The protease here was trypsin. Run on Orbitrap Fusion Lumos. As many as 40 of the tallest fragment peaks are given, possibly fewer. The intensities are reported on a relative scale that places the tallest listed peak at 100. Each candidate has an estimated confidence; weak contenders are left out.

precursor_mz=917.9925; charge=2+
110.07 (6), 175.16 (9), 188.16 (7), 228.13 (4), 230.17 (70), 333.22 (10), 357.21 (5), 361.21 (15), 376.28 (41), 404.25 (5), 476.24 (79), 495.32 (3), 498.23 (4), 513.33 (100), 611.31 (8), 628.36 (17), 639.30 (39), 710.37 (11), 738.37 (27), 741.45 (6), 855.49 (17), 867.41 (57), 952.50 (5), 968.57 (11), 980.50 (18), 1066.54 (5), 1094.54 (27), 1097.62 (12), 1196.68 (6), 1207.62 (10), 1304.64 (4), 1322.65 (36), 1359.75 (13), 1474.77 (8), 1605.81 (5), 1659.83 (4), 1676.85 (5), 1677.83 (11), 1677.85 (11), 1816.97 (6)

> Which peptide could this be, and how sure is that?
[TMT6plex]-MDYVEINIDHK[TMT6plex] - almost certain, 99%

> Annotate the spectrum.
110.07 -> Imm-H; 228.13 -> internal-IN; 230.17 -> whole tag; 333.22 -> a1; 361.21 -> b1; 376.28 -> y1; 476.24 -> b2; 495.32 -> y2-18; 513.33 -> y2; 611.31 -> a3; 628.36 -> y3; 639.30 -> b3; 710.37 -> a4; 738.37 -> b4; 741.45 -> y4; 855.49 -> y5; 867.41 -> b5; 952.50 -> a6; 968.57 -> y6; 980.50 -> b6; 1066.54 -> a7; 1094.54 -> b7; 1097.62 -> y7; 1196.68 -> y8; 1207.62 -> b8; 1304.64 -> b9-18; 1322.65 -> b9; 1359.75 -> y9; 1474.77 -> y10

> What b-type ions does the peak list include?
b1, b2, b3, b4, b5, b6, b7, b8 and b9.